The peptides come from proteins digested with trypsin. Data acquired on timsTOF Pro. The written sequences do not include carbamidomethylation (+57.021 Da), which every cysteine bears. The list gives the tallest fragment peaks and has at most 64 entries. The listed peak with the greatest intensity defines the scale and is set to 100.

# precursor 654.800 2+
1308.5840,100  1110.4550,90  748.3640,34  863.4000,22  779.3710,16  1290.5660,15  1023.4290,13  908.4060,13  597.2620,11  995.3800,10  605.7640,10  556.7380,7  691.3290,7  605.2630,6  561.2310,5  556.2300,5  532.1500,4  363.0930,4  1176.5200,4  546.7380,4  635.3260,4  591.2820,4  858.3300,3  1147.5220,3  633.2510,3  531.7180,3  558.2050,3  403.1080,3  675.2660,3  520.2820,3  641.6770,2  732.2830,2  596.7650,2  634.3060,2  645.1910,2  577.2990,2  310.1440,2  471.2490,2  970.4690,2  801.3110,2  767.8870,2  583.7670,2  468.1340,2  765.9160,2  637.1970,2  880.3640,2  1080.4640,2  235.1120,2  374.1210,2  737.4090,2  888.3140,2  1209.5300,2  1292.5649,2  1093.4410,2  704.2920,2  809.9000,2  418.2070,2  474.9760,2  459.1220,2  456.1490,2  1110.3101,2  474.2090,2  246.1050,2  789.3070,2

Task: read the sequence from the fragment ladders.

The neutral mass is 1307.585 Da for the 2+ precursor at m/z 654.800.

y ions read from the C-terminal end; the starting point is water plus a proton (19.018):
y? 310.1440: +291.1262 = perhaps Q + Y (order unknown)
y? 520.2820: +210.1380 = perhaps L/I + P (order unknown)
y? 577.2990: +57.0170 = G
y? 748.3640: +171.0650 = perhaps G + N (order unknown)
y? 863.4000: +115.0360 = D
y? 1023.4290: +160.0290 = C(+57.02)
y? 1110.4550: +87.0260 = S
y? 1209.5300: +99.0750 = V
Remainder from the last y ion to MH+: 99.06 = V

b series, N-terminal residue first, counted from a proton (1.007):
b? 561.2310: +560.2237 = a gap, left open
b? 675.2660: +114.0350 = a mass that would fit N, or G + G
b? 732.2830: +57.0170 = G
b? 789.3070: +57.0240 = G

That gives VVSCD[gap 114.0350]GG[gap 210.1380][gap 291.1262]; these steps do not settle the rest.

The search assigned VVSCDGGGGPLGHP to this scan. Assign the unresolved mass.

114.0350: GG, 114.043 by calculation
210.1380: PL, 210.137 by calculation
291.1262: GHP, 291.133 by calculation
Calculated mass 1307.593 Da; observed 1307.585 Da.

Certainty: 99%
Explained peaks: y3 +GHP (310.1440); y5 +PL (520.2820); y6 +G (577.2990); y9 +GGG (748.3640); y10 +D (863.4000); y11 +C (1023.4290); y12 +S (1110.4550); y13 +V (1209.5300); y13^2+ (605.2630); b5 (561.2310); b7 +GG (675.2660); b8 +G (732.2830); b9 +G (789.3070); b13^2+ (597.2620); y12-18^2+ (546.7380); a8 (704.2920); precursor (1308.5840); int SCD (363.0930)